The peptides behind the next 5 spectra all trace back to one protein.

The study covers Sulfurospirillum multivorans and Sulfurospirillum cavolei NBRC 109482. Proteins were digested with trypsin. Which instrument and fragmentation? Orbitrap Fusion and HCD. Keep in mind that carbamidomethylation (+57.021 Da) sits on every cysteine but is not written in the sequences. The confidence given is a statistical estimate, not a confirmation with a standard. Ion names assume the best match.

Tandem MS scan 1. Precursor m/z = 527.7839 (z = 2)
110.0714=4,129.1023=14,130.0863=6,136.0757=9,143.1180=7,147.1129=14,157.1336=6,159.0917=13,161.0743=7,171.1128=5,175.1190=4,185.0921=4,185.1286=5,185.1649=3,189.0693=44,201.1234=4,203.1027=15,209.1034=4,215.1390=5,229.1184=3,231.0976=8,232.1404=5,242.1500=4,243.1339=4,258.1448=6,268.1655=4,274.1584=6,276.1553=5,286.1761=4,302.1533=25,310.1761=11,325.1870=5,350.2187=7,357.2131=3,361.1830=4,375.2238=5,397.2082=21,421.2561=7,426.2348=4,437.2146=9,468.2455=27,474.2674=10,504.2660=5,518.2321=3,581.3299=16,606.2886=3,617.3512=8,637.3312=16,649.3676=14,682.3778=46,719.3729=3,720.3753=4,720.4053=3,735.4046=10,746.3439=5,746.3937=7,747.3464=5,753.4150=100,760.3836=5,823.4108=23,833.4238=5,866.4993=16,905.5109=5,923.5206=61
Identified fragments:
y(1) +K 147.1129
y(2) +Y 310.1761
y(3) +S 397.2082
y(4) +A 468.2455
y(5) +I 581.3299
y(6) +T 682.3778
y(7) +A 753.4150
y(8) +I 866.4993
y(9) +G 923.5206
b(2) +MG 189.0693
b(3) +I 302.1533
y(1)-H2O 129.1023
y(1)-NH3 130.0863
y(7)-H2O 735.4046
y(9)-H2O 905.5109
a(2) 161.0743
a(3) 274.1584
int(GI-CO) 143.1180
int(IA-CO) 157.1336
int(GI) 171.1128
int(IA) 185.1286
int(TI) 215.1390
int(GIA) 242.1500
int(IAT-H2O) 268.1655
int(IAT) 286.1761
int(ATIA) 357.2131
imm Y 136.0757
Shortlist:
#1 MGIATIASYK, probability 0.99
Probably mixed in: IVHAIDPSELEVEK, charge 3, m/z 526.95; its peaks: y(2) 276.1553, b(3) 350.2187, y(3) 375.2238, b(4) 421.2561, y(4) 504.2660, y(5) 617.3512, b(6) 649.3676, y(6) 746.3937, y(7) 833.4238

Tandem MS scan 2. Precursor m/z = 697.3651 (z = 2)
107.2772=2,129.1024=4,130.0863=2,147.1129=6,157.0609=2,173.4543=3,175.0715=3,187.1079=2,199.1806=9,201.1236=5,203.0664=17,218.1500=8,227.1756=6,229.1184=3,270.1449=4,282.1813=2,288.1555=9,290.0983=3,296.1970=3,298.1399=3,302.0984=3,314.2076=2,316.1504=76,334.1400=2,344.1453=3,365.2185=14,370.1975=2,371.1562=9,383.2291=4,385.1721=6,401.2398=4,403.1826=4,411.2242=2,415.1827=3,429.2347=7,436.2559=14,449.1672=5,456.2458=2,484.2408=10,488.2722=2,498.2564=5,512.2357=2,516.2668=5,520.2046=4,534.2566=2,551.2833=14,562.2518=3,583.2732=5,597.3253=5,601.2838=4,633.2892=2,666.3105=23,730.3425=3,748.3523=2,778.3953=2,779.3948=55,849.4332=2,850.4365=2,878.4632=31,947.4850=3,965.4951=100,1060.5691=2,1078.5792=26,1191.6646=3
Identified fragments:
y(1) +K 147.1129
y(2) +A 218.1500
y(3) +F 365.2185
y(4) +A 436.2559
y(5) +D 551.2833
y(6) +D 666.3105
y(7) +I 779.3948
y(8) +V 878.4632
y(9) +S 965.4951
y(10) +L 1078.5792
y(11) +L 1191.6646
b(2) +SD 203.0664
b(3) +L 316.1504
b(4) +L 429.2347
b(5) +S 516.2668
y(1)-H2O 129.1024
y(1)-NH3 130.0863
y(2)-NH3 201.1236
y(5)-NH3 534.2566
y(9)-H2O 947.4850
y(10)-H2O 1060.5691
b(3)-H2O 298.1399
b(4)-H2O 411.2242
b(5)-H2O 498.2564
b(6)-H2O 597.3253
a(2) 175.0715
a(3) 288.1555
a(4) 401.2398
a(5) 488.2722
int(SV) 187.1079
int(LL-CO) 199.1806
int(LL) 227.1756
int(DL) 229.1184
int(LLS-H2O) 296.1970
int(DDA) 302.0984
int(LLS) 314.2076
int(DAF) 334.1400
int(IDD) 344.1453
int(IDDA) 415.1827
int(DDAF) 449.1672
Shortlist:
#1 SDLLSVIDDAFAK, probability 0.99

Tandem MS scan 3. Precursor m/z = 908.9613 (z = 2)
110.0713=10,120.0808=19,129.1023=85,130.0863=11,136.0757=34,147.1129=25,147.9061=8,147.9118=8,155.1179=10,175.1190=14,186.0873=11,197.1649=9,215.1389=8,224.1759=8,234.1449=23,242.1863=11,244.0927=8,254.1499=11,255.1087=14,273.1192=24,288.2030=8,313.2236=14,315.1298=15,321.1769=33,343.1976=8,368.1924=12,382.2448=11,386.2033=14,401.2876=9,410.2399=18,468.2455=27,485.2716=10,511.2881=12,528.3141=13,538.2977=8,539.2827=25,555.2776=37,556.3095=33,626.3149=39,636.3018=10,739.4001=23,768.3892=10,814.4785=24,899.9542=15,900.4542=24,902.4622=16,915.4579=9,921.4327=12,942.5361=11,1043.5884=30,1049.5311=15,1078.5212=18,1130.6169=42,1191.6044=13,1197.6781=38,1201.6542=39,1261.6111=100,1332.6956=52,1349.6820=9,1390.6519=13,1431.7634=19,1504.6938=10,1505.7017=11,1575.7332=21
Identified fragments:
y(1) +K 147.1129
y(2) +S 234.1449
y(3) +S 321.1769
y(4) +F 468.2455
y(5) +S 555.2776
y(6) +A 626.3149
y(7) +I 739.4001
y(8) +Y 902.4622
y(9) +F 1049.5311
y(11) +PD 1261.6111
y(12) +E 1390.6519
y(13) +N 1504.6938
y(14) +A 1575.7332
b(2) +KL 242.1863
b(3) +A 313.2236
b(5) +NE 556.3095
b(7) +PD 768.3892
b(8) +F 915.4579
b(9) +Y 1078.5212
b(10) +I 1191.6044
b(12) +AS 1349.6820
y(1)-H2O 129.1023
y(1)-NH3 130.0863
b(2)-H2O 224.1759
b(4)-NH3 410.2399
b(5)-H2O 538.2977
b(5)-NH3 539.2827
a(5) 528.3141
prec-H2O²⁺ 899.9542
prec-NH3²⁺ 900.4542
int(AN) 186.0873
int(NE) 244.0927
int(ANE) 315.1298
int(PDFYI) 636.3018
imm F 120.0808
imm Y 136.0757
y(13) isotope 1505.7017
Shortlist:
#1 KLANEPDFYIASFSSK, probability 0.99

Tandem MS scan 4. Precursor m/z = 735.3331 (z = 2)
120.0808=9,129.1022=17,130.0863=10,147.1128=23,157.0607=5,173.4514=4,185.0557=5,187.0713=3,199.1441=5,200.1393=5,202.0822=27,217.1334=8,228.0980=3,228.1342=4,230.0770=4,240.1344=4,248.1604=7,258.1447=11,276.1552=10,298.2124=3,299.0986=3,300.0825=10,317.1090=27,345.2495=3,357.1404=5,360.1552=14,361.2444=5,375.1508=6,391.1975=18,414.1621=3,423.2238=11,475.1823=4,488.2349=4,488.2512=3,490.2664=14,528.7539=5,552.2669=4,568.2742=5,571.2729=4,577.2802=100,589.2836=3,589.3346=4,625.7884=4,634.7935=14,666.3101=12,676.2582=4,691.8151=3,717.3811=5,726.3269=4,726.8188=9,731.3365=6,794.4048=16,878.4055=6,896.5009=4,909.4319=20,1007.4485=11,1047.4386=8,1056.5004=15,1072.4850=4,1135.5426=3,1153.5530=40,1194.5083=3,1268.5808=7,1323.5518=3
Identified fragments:
y(1) +K 147.1128
y(2) +E 276.1552
y(3) +F 423.2238
y(4) +E 552.2669
y(5) +N 666.3101
y(6) +K 794.4048
y(7) +D 909.4319
y(8) +F 1056.5004
y(8)²⁺ 528.7539
y(9) +P 1153.5530
y(9)²⁺ 577.2802
y(10) +D 1268.5808
y(10)²⁺ 634.7935
y(11)²⁺ +N 691.8151
b(2) +SN 202.0822
b(3) +D 317.1090
b(4) +P 414.1621
b(6) +FD 676.2582
b(9) +KNE 1047.4386
b(10) +F 1194.5083
b(11) +E 1323.5518
y(1)-H2O 129.1022
y(1)-NH3 130.0863
y(2)-H2O 258.1447
y(9)-H2O 1135.5426
y(9)-H2O²⁺ 568.2742
y(10)-H2O²⁺ 625.7884
b(2)-NH3 185.0557
b(3)-H2O 299.0986
b(3)-NH3 300.0825
prec-H2O²⁺ 726.3269
prec-NH3²⁺ 726.8188
int(ND) 230.0770
int(DPF) 360.1552
int(FDK) 391.1975
int(DPFD) 475.1823
int(PFDK) 488.2512
int(PFDKNE) 731.3365
imm F 120.0808
Shortlist:
#1 SNDPFDKNEFEK, probability 0.99

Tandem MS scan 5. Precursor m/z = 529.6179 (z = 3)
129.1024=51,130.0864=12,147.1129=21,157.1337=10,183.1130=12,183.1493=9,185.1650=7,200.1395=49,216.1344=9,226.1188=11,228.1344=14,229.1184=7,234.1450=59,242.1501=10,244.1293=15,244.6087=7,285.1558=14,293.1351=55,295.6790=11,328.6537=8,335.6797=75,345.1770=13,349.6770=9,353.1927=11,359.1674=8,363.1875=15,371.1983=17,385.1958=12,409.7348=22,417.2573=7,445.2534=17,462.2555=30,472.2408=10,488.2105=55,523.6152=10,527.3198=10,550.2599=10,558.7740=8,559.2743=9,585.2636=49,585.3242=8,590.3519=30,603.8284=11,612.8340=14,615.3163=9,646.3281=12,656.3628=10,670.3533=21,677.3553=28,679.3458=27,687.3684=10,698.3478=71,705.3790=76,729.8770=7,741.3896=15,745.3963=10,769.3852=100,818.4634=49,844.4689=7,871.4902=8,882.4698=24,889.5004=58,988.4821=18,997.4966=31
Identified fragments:
y(1) +K 147.1129
y(2) +S 234.1450
y(3) +E 363.1875
y(4) +V 462.2555
y(5) +K 590.3519
y(5)²⁺ 295.6790
y(6) +D 705.3790
y(6)²⁺ 353.1927
y(7) +L 818.4634
y(7)²⁺ 409.7348
y(8) +A 889.5004
y(8)²⁺ 445.2534
b(3) +SDR 359.1674
b(4) +E 488.2105
b(4)²⁺ 244.6087
b(5) +P 585.2636
b(5)²⁺ 293.1351
b(6) +I 698.3478
b(6)²⁺ 349.6770
b(7) +A 769.3852
b(7)²⁺ 385.1958
b(8) +L 882.4698
b(9) +D 997.4966
b(11)²⁺ +KV 612.8340
b(12)²⁺ +E 677.3553
y(1)-H2O 129.1024
y(1)-NH3 130.0864
y(2)-H2O 216.1344
y(3)-H2O 345.1770
y(6)-H2O 687.3684
y(8)-H2O 871.4902
b(11)-H2O²⁺ 603.8284
a(6) 670.3533
a(7) 741.3896
prec-H2O³⁺ 523.6152
int(LD) 229.1184
int(DK) 244.1293
int(DKVE) 472.2408
Shortlist:
#1 SDREPIALDKVESK, probability 0.99

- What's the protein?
  Glutamate synthase [NADPH] large chain (gltB, A0AA86DZ09, Sulfurospirillum multivorans).

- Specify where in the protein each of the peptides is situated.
  KLANEPDFYIASFSSK (161-176), MGIATIASYK (717-726), SDREPIALDKVESK (843-856), SDLLSVIDDAFAK (1170-1182), SNDPFDKNEFEK (1203-1214).

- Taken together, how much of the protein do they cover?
  65 of 1474 residues; coverage 4%.